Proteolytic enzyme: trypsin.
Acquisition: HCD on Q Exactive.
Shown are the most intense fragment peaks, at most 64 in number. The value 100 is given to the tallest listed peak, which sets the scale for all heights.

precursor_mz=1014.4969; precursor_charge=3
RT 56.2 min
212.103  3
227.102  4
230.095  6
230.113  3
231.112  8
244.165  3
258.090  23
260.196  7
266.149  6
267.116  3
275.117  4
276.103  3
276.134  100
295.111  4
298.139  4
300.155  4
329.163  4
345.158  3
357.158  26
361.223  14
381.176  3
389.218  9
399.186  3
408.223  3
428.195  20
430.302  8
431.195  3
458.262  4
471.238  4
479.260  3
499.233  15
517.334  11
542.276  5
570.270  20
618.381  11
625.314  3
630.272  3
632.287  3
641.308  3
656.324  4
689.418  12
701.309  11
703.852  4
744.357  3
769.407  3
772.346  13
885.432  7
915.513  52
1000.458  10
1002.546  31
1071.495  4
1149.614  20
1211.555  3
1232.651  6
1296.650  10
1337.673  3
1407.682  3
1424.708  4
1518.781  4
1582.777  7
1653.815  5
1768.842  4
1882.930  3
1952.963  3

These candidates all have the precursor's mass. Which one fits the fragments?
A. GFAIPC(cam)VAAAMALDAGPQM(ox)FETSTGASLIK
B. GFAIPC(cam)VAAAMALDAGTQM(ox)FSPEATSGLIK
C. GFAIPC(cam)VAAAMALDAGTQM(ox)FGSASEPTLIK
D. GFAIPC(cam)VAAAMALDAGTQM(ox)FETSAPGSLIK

Answer: B, GFAIPC(cam)VAAAMALDAGTQM(ox)FSPEATSGLIK. Totals of matched b and y ions: 8 for A, 17 for B, 11 for C and 12 for D.

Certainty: secure, 99%
Interpreted peaks:
m/z 212.103: internal TQ-H2O
m/z 227.102: internal PE
m/z 230.095: internal PC(cam)-CO
m/z 230.113: internal TQ
m/z 258.090: internal PC(cam)
m/z 260.196: y2
m/z 267.116: internal M(ox)F-CO
m/z 276.103: internal QM(ox)
m/z 276.134: b3
m/z 295.111: internal M(ox)F
m/z 298.139: internal PEA
m/z 300.155: internal ALD
m/z 345.158: internal AAAM
m/z 357.158: internal PC(cam)V
m/z 361.223: a4
m/z 389.218: b4
m/z 399.186: internal PEAT
m/z 428.195: internal PC(cam)VA
m/z 430.302: y4
m/z 431.195: internal MALD
m/z 458.262: y9²⁺
m/z 499.233: internal PC(cam)VAA
m/z 517.334: y5
m/z 570.270: internal PC(cam)VAAA
m/z 618.381: y6
m/z 689.418: y7
m/z 703.852: y13-H2O²⁺
m/z 915.513: y9
m/z 1002.546: y10
m/z 1149.614: y11
m/z 1232.651: y12-CH4SO
m/z 1296.650: y12
m/z 1407.682: y13-NH3
m/z 1424.708: y13
m/z 1518.781: y15-CH4SO
m/z 1582.777: y15
m/z 1653.815: y16
m/z 1768.842: y17
m/z 1952.963: y19